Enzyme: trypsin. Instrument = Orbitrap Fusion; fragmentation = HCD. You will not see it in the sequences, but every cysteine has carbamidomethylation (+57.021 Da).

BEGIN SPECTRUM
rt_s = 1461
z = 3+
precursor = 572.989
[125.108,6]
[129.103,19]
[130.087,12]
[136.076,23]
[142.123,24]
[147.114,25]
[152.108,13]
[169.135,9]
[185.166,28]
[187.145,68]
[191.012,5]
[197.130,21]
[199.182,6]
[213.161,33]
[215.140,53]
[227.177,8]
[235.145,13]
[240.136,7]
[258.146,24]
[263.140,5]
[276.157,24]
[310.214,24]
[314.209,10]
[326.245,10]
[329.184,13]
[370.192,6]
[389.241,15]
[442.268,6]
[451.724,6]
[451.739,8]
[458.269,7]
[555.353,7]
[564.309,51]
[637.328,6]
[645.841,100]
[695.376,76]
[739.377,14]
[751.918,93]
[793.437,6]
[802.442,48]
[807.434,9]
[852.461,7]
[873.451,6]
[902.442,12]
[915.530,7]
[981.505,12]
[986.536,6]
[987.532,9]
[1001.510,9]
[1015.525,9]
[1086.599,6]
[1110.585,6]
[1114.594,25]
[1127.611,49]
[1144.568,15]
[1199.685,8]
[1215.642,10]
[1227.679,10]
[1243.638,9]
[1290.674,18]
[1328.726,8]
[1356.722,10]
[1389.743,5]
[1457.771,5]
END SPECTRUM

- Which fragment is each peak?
  147.114 y1; 276.157 y2; 389.241 y3; 915.530 y7; 458.269 y7²⁺; 1127.611 y9; 564.309 y9²⁺; 1290.674 y10; 645.841 y10²⁺; 1389.743 y11; 695.376 y11²⁺; 751.918 y12²⁺; 215.140 b2; 802.442 b7; 1328.726 b11; 129.103 y1-H2O; 130.087 y1-NH3; 258.146 y2-H2O; 1110.585 y9-NH3; 637.328 y10-NH3²⁺; 793.437 y13-H2O²⁺; 197.130 b2-H2O; 310.214 b3-H2O; 187.145 a2; 185.166 internal-LV-CO; 213.161 internal-LV; 235.145 internal-VY-CO; 263.140 internal-VY; 314.209 internal-TLV; 739.377 internal-PDREIQ; 136.076 Imm-Y

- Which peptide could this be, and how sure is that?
  LTLVYPDREIQIEK (99%)

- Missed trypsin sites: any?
  Yes, 1: after R8.

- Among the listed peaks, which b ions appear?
  b2, b7 and b11.

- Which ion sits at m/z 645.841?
  m/z 645.841: y10²⁺, the last 10 residues (YPDREIQIEK), charge 2+.